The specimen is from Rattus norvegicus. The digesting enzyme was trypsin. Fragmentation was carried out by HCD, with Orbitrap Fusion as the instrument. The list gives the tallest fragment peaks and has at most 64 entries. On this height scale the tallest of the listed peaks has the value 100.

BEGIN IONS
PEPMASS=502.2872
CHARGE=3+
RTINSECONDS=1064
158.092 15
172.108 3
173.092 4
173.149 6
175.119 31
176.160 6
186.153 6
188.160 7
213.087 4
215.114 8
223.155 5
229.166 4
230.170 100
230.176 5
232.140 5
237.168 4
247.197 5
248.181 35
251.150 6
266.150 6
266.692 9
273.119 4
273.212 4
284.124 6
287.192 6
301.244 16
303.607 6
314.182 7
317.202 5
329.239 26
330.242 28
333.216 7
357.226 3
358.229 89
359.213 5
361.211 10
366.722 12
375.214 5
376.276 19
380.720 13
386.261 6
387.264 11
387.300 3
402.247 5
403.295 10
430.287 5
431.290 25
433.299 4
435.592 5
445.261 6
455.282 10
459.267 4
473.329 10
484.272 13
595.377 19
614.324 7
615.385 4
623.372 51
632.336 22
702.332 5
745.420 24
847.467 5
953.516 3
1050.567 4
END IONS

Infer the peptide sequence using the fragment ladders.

With a charge of 3+, the precursor at m/z 502.2872 amounts to 1503.840 Da as a neutral molecule.

y ions, from the C-terminus, starting at water plus a proton (19.018):
y1 175.119: +156.101 = R
y2 232.140: +57.021 = G
y4 402.247: +170.107 = a mass that would fit A + V, or G + L/I
y6 632.336: +230.089 = a mass that would fit E + T, or M + V
y7 745.420: +113.084 = L/I
y9 953.516: +208.096 = a mass that would fit A + H
y10 1050.567: +97.051 = P
Subtracting the last y ion from MH+: 454.28 = a mass that would fit P + Q, after taking off the terminal +229.16

b series from the N-terminal end, starting value H+ (1.007):
b1 358.229: +357.222 = Q with the terminal +229.16
b2 455.282: +97.053 = P
b4 623.372: +168.090 = a mass that would fit A + P

Across the two ladders, b 623.372 to the complement of y 953.516: 71.03 = A
Across the two ladders, b 623.372 to the complement of y 745.420: 137.06 = H

Result: (+229.16)-QPPAHL<230.089><170.107>GR, incomplete where a mass is shown. L is written for L/I.

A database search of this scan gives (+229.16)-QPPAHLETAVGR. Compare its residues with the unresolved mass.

230.089 = ET (calculated 230.090)
170.107 = AV (calculated 170.106)
Calculated mass 1503.836 Da; observed 1503.840 Da.

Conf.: 0.99
Ion assignments: whole tag 230.17; b1 358.23; b4 623.37; y1 175.12; y7 745.42; y6 632.34; a4 595.38; y1-NH3 158.09; b5 2+ 380.72; b2 455.28; y2-NH3 215.11; y3-NH3 314.18; y6-H2O 614.32; PPA internal 266.15; y2 232.14; y4 402.25; y10 1050.57; y9 953.52